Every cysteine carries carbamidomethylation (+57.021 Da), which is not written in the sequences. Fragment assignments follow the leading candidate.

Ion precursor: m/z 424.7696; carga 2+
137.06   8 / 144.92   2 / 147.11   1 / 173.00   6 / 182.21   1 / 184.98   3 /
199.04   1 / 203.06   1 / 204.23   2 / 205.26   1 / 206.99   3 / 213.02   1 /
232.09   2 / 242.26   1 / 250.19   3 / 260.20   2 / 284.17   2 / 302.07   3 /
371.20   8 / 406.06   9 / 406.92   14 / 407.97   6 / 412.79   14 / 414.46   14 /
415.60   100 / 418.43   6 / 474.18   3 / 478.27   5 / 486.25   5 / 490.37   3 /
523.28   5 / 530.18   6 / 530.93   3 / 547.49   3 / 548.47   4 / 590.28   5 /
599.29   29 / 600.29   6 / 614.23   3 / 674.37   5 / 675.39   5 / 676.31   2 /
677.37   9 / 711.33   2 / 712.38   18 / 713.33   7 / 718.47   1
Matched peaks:
184.98 y1 +R(+10.01)
284.17 y2 +V
371.20 y3 +S
486.25 y4 +D
599.29 y5 +I
712.38 y6 +I
250.19 b2 +K(+8.01)I
478.27 b4 +ID
232.09 b2-H2O
415.60 parent-H2O^2
600.29 y5 M+1
713.33 y6 M+1
Leading candidate: K(+8.01)IIDSVR(+10.01)
Assignment confidence: 99%
Modified residues: a heavy SILAC label on K1 and a heavy SILAC label on R7 | Formula: C24[13C]12H67N5[15N]6O11 | Monoisotopic mass: 847.5246 Da | Precursor error: +0.0 ppm | Matched intensity: 54% | Source protein: Cytoplasmic dynein 1 heavy chain 1 (DYNC1H1, Q14204) | Location: 2286-2292 | Observed mass: 847.525 Da | Stretches of unproven order: none

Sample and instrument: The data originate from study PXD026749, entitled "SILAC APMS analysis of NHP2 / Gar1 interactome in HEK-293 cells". Source species: Homo sapiens. Conditions of this sample: strain: HEK293 Flp-In T-REx; material: GFP-Trap immunoprecipitate from whole-cell extract; treatment: doxycycline induction of GFP-tagged bait; time: 3 h induction; extract: SDS-PAGE gel slices, in-gel trypsin digest; mixed silac conditions: parental control cells (light), GFP-NHP2 (medium), GFP-GAR1 (heavy). The protease used was trypsin. Instrument of acquisition: LTQ Orbitrap Elite. Fragment masses are of low resolution, good to about 0.5 m/z.